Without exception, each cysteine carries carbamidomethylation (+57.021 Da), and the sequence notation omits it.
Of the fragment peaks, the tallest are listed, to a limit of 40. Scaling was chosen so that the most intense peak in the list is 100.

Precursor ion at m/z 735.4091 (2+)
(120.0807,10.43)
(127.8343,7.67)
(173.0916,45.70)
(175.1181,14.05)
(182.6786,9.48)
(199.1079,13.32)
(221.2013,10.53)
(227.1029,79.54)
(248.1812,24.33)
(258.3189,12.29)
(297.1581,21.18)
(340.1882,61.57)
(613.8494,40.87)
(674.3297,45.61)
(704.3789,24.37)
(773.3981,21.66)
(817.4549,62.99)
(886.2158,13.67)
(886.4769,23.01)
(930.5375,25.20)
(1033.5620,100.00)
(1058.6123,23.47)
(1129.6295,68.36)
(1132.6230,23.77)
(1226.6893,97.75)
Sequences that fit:
  TAAPAQLLW[Oxidation]DIVR - 70%
Observed mass: 1468.804 Da
Ions assigned:
(120.0807,10.43) = ?
(127.8343,7.67) = ?
(173.0916,45.70) = b2
(175.1181,14.05) = y1
(182.6786,9.48) = ?
(199.1079,13.32) = ?
(221.2013,10.53) = ?
(227.1029,79.54) = ?
(248.1812,24.33) = ?
(258.3189,12.29) = ?
(297.1581,21.18) = ?
(340.1882,61.57) = ?
(613.8494,40.87) = y10++
(674.3297,45.61) = ?
(704.3789,24.37) = y5
(773.3981,21.66) = ?
(817.4549,62.99) = y6
(886.2158,13.67) = ?
(886.4769,23.01) = ?
(930.5375,25.20) = y7
(1033.5620,100.00) = ?
(1058.6123,23.47) = y8
(1129.6295,68.36) = y9
(1132.6230,23.77) = ?
(1226.6893,97.75) = y10

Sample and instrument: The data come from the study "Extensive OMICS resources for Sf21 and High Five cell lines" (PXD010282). Organisms in this study: Spodoptera frugiperda and Trichoplusia ni. Conditions of this sample: strain: High Five; material: cells; extract: tryptic peptides, high pH reversed-phase prefractionated; method: MaxQuant Andromeda peak list, HCD FTMS. enzyme=trypsin. The software merged each recognised isotope cluster into one peak at charge 1.